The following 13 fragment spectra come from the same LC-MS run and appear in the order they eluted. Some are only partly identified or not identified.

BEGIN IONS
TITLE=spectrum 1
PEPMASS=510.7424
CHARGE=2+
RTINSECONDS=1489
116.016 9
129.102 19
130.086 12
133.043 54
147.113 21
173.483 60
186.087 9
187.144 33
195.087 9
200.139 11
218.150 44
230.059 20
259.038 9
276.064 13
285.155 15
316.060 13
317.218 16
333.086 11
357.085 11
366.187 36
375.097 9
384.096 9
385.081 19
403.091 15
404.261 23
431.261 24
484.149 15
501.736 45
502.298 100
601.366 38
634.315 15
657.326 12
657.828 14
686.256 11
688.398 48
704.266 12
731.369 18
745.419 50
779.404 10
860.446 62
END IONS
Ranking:
#1 C[Carbamidomethyl]N[Deamidated]GSVANVAK (secure)
Elemental formula: C40H69N13O16S
Intensity explained: 67%
Stretches of unproven order: none
Fragment assignments: 147.113 is y1; 218.150 is y2; 317.218 is y3; 431.261 is y4; 502.298 is y5; 601.366 is y6; 688.398 is y7; 745.419 is y8; 860.446 is y9; 276.064 is b2; 333.086 is b3; 704.266 is b7; 129.102 is y1-H2O; 130.086 is y1-NH3; 200.139 is y2-H2O; 259.038 is b2-NH3; 316.060 is b3-NH3; 403.091 is b4-NH3; 686.256 is b7-H2O; 133.043 is a1; 501.736 is precursor-H2O^2; 186.087 is AN internal; 285.155 is VAN internal

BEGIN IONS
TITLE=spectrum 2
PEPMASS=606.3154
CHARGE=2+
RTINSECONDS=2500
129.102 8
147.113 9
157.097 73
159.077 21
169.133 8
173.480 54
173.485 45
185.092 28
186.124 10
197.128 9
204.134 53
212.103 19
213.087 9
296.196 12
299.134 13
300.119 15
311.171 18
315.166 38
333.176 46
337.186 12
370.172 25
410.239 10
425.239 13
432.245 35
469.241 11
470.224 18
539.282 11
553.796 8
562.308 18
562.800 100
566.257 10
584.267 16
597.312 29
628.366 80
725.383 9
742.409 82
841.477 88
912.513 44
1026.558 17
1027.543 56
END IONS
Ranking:
#1 SPN[Deamidated]AVNPVVEGK (secure)
Elemental formula: C52H86N14O19
Intensity explained: 81%
Stretches of unproven order: P7-V8
Fragment assignments: 147.113 is y1; 204.134 is y2; 333.176 is y3; 432.245 is y4; 628.366 is y6; 742.409 is y7; 841.477 is y8; 912.513 is y9; 1027.543 is y10; 562.800 is y11^2; 185.092 is b2; 300.119 is b3; 470.224 is b5; 584.267 is b6; 129.102 is y1-H2O; 186.124 is y2-H2O; 315.166 is y3-H2O; 725.383 is y7-NH3; 553.796 is y11-H2O^2; 566.257 is b6-H2O; 157.097 is a2; 597.312 is precursor-H2O^2; 169.133 is PV-CO internal; 197.128 is PV internal; 212.103 is NP internal; 213.087 is PN[Deamidated] internal; 296.196 is PVV internal; 311.171 is VNP internal; 410.239 is VNPV internal; 425.239 is PVVE internal

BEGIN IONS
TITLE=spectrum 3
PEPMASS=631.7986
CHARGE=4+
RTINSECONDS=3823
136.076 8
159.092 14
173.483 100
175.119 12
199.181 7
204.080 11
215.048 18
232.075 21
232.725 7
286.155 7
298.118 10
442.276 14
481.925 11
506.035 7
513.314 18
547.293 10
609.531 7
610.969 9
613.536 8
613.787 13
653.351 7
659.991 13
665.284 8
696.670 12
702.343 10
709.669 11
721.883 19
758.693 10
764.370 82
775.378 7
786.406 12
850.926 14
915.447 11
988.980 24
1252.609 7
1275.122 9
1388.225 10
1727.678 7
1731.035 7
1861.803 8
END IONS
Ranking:
#1 AC[Carbamidomethyl]WQFEEEHGRPPAGAADAPAVR as its M+2 isotope (secure)
Elemental formula: C109H160N34O34S
Intensity explained: 48%
Stretches of unproven order: G10-D18, P20-V22
Fragment assignments: 175.119 is y1; 442.276 is y4; 513.314 is y5; 653.351 is y14^2; 721.883 is y15^2; 786.406 is y16^2; 850.926 is y17^2; 915.447 is y18^2; 988.980 is y19^2; 702.343 is y20^3; 764.370 is y21^3; 613.536 is y22^4; 232.075 is b2; 204.080 is a2; 159.092 is W immonium; 613.787 is y22^4 M+1

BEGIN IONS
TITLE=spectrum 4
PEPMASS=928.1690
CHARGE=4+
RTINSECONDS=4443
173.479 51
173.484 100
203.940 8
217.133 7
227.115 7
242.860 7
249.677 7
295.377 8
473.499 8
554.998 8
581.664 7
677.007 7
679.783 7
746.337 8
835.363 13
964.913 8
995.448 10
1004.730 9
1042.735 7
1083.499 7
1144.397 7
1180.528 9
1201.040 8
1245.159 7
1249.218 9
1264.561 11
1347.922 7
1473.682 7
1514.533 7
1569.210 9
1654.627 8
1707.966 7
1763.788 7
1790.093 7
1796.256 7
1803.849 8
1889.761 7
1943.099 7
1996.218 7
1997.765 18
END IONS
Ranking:
#1 LALVDHPDQDPASYSHDQPPSEQPFTGTPEEM[Oxidation]R as its M+2 isotope (uncertain)
Fragment assignments: 835.363 is y7; 1083.499 is y9; 1180.528 is y10; 995.448 is b18^2; 1264.561 is b23^2

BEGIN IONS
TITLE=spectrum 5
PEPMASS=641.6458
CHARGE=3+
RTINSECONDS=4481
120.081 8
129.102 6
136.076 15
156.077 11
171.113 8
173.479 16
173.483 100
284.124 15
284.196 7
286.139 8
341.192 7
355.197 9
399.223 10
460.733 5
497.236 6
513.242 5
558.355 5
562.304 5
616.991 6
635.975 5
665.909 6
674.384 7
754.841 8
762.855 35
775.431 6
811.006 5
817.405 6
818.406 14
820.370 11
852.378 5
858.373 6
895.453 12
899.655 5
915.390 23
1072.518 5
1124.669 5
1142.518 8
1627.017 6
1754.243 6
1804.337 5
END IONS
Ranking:
#1 LGLDPADVNIGGSSNGN[Deamidated]GKH (probable)
Elemental formula: C79H127N25O31
Intensity explained: 40%
Stretches of unproven order: L1-G2, P5-V8, G12-N15, G16-N17, G18-K19
Fragment assignments: 156.077 is y1; 341.192 is y3; 513.242 is y5; 858.373 is y9; 915.390 is y10; 1142.518 is y12; 762.855 is y16^2; 820.370 is y17^2; 171.113 is b2; 284.196 is b3; 399.223 is b4; 895.453 is b9; 635.975 is precursor-NH3^3; 284.124 is DPA internal; 286.139 is GLD internal; 497.236 is PADVN internal

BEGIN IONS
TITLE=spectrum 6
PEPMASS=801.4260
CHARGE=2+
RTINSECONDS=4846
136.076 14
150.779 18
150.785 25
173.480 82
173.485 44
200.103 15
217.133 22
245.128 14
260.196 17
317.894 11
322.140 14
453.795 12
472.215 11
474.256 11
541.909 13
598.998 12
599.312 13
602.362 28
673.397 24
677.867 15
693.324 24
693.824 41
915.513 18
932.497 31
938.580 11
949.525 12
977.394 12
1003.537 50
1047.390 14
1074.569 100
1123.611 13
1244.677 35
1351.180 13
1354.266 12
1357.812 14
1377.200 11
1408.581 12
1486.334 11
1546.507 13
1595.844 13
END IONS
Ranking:
#1 SAAQGIAAMQAGASVIR (probable)
Elemental formula: C66H116N22O22S
Intensity explained: 36%
Peptide ends: one end was not made by the enzyme
Stretches of unproven order: S1-Q4, G5-I6, M9-Q10, G12-R17
Fragment assignments: 602.362 is y6; 673.397 is y7; 932.497 is y9; 1003.537 is y10; 1074.569 is y11; 1244.677 is y13; 599.312 is b7; 677.867 is y14-H2O^2; 200.103 is AGA internal

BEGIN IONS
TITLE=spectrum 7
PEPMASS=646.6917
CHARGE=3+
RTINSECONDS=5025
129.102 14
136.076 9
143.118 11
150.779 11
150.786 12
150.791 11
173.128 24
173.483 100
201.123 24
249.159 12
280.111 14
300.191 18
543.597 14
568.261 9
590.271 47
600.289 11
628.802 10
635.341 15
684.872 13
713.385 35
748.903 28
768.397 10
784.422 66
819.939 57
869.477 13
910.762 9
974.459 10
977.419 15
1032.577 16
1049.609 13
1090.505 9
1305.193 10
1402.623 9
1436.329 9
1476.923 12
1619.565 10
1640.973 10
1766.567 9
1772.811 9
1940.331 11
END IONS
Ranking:
#1 SLVAAAGVPVVIRDPGC[Carbamidomethyl]TR (probable)
Elemental formula: C83H144N26O25S
Intensity explained: 45%
Peptide ends: one end was not made by the enzyme
Stretches of unproven order: S1-L2, P9-D14, P15-R19
Fragment assignments: 590.271 is y5; 635.341 is y11^2; 684.872 is y12^2; 713.385 is y13^2; 748.903 is y14^2; 784.422 is y15^2; 819.939 is y16^2; 869.477 is y17^2; 201.123 is b2; 300.191 is b3; 173.128 is a2

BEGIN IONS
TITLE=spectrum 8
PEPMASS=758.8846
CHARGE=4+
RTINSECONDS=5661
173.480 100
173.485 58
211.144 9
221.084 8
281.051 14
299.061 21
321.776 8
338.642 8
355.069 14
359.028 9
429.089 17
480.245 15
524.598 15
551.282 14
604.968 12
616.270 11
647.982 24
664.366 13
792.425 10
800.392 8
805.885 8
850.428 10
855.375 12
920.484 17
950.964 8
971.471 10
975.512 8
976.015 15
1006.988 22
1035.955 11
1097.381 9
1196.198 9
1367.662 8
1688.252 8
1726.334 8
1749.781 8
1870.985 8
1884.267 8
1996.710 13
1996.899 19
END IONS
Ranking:
#1 HVTQHLDEEKPEGVVNEAVQQIAFADK as its M+1 isotope (probable)
Elemental formula: C132H207N37O45
Intensity explained: 24%
Stretches of unproven order: H1-V14, V15-N16, F24-K27
Fragment assignments: 480.245 is y4; 551.282 is y5; 664.366 is y6; 792.425 is y7; 920.484 is y8; 800.392 is b14^2; 604.968 is b16^3; 971.471 is b17^2; 647.982 is b17^3; 1006.988 is b18^2

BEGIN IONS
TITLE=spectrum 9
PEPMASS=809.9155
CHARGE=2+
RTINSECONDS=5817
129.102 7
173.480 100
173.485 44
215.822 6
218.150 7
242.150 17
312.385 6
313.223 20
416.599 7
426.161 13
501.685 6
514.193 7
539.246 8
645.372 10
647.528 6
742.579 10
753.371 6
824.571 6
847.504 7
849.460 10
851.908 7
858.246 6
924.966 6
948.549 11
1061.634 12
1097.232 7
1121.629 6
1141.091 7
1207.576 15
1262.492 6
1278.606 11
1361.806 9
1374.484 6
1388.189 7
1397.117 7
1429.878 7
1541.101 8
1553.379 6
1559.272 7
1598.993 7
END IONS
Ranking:
#1 IAGVADDQGFGWAIAK (probable)
Elemental formula: C74H111N19O22
Intensity explained: 22%
Peptide ends: one end was not made by the enzyme
Stretches of unproven order: A2-G3, D6-Q8, G9-F10, G11-I14, A15-K16
Fragment assignments: 218.150 is y2; 645.372 is y6; 849.460 is y8; 1207.576 is y11; 1278.606 is y12; 753.371 is y15^2; 242.150 is b3; 129.102 is y1-H2O; 313.223 is y3-H2O

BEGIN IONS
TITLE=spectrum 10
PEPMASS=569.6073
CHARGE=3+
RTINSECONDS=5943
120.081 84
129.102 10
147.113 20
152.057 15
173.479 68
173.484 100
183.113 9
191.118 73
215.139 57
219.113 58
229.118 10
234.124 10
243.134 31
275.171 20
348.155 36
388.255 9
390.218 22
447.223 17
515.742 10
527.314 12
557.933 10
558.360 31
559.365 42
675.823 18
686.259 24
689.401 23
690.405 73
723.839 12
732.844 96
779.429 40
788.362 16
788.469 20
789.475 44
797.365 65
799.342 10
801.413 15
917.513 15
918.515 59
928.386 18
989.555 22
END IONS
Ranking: no peptide assigned

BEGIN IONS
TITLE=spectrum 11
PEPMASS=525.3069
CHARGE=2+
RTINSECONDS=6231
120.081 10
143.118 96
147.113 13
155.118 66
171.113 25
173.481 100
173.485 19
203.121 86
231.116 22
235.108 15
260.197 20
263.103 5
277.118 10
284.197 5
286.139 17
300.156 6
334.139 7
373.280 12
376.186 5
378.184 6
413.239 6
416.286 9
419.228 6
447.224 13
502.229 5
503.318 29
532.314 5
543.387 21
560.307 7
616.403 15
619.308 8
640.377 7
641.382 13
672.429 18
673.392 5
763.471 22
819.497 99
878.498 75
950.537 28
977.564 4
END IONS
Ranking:
#1 AVDFLSGVLK as its M+1 isotope (secure)
Elemental formula: C49H81N11O14
Intensity explained: 36%
Stretches of unproven order: G7-V8
Fragment assignments: 147.113 is y1; 260.197 is y2; 416.286 is y4; 503.318 is y5; 616.403 is y6; 763.471 is y7; 878.498 is y8; 977.564 is y9; 171.113 is b2; 286.139 is b3; 143.118 is a2; 376.186 is DFL internal; 120.081 is F immonium
Probably mixed in: VMFEGILLK, 2+, precursor 525.31. Ions: 231.116 is b2; 373.280 is y3; 378.184 is b3; 543.387 is y5; 672.429 is y6; 819.497 is y7; 950.537 is y8

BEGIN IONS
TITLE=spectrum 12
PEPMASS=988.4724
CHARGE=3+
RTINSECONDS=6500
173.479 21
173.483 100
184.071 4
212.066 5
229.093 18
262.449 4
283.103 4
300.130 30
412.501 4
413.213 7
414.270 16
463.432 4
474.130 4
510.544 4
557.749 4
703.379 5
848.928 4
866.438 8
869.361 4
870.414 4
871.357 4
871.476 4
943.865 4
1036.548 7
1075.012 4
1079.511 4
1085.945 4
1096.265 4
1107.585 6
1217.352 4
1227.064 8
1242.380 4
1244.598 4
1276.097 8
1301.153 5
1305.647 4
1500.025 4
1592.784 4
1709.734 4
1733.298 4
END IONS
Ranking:
#1 NNAIVGNIGHFDNEVDM[Oxidation]AGLYAW[Dioxidation]PGIK (uncertain)
Fragment assignments: 414.270 is y4; 703.379 is y6; 866.438 is y7; 1036.548 is y9; 1107.585 is y10; 1276.097 is y23^2; 229.093 is b2; 300.130 is b3; 413.213 is b4; 1305.647 is y12-CH4SO; 212.066 is b2-NH3; 283.103 is b3-NH3

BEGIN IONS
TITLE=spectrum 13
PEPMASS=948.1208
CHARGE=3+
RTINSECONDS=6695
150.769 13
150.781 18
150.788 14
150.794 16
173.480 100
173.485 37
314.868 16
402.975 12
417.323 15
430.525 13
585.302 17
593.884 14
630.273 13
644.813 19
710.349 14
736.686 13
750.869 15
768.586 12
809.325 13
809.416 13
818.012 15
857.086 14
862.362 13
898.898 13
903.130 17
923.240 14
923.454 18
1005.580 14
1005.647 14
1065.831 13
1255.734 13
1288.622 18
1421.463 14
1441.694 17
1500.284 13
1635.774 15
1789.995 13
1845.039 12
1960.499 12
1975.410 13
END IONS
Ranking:
#1 IHTDGSVVNLAEAMDPQYDSLYAGFK as its M+1 isotope (uncertain)
Fragment assignments: 585.302 is y5; 1288.622 is y11; 644.813 is y11^2; 710.349 is b7; 809.416 is b8; 923.454 is b9

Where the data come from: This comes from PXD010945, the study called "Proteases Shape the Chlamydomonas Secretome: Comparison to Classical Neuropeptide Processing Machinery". Sample: Chlamydomonas reinhardtii. Experimental condition: material: soluble secretome of mating gametes; extract: SDS-PAGE gel slice, tryptic digest. Proteins were cut into peptides with trypsin. Note that the data were acquired on Orbitrap Fusion with HCD fragmentation.